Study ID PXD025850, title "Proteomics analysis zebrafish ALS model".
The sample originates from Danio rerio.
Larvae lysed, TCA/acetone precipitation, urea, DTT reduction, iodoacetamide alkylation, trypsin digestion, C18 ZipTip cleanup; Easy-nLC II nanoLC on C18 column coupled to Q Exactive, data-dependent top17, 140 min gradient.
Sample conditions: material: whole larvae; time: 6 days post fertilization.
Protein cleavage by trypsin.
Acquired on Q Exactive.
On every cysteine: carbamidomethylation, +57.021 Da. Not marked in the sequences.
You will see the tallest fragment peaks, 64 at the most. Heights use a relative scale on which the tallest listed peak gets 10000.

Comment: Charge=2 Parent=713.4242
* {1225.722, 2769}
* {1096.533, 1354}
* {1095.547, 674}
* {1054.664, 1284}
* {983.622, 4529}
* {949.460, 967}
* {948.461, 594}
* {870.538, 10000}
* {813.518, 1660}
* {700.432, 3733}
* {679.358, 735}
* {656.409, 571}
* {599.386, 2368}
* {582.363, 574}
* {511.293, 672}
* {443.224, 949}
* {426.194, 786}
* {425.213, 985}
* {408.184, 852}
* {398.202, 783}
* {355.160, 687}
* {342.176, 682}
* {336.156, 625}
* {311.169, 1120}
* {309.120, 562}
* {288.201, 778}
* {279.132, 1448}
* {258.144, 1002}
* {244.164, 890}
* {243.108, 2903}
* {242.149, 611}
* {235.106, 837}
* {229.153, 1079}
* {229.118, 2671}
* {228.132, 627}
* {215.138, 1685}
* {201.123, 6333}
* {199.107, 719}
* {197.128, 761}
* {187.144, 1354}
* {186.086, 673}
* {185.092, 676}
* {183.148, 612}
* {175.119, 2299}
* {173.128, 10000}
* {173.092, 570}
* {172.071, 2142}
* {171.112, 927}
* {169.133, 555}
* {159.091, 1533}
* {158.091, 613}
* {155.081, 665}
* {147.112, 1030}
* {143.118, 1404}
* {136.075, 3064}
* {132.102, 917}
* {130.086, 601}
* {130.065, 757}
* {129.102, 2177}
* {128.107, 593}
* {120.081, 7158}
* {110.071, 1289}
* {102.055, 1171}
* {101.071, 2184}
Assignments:
y(1)	175.119
y(2)	288.201
y(5)	599.386
y(6)	700.432
y(7)	813.518
y(8)	870.538
y(9)	983.622
y(10)	1054.664
y(12)	1225.722
b(2)	201.123
b(3)	258.144
b(5)	443.224
y(1)-NH3	158.091
y(5)-NH3	582.363
b(4)-NH3	355.160
b(5)-H2O	425.213
b(5)-NH3	426.194
a(2)	173.128
internal-LG-CO	143.118
internal-LG	171.112
internal-GN	172.071
internal-NA	186.086
internal-IT-CO	187.144
internal-IT-H2O	197.128
internal-TP	199.107
internal-IT	215.138
internal-ALG	242.149
internal-GNA	243.108
internal-VGNA	342.176
Call: TVGNALGITPTIIR, 99%
Mods: none; Formula: C63H112N18O19; Calculated mass: 1424.8351 Da; Error: -0.9 ppm; Bonds covered: 10 of 13; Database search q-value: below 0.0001; Source protein: Aminopeptidase-like 1 (npepl1, Q561T4); Observed mass: 1424.834 Da; Order taken from the database: T1-V2, P10-I12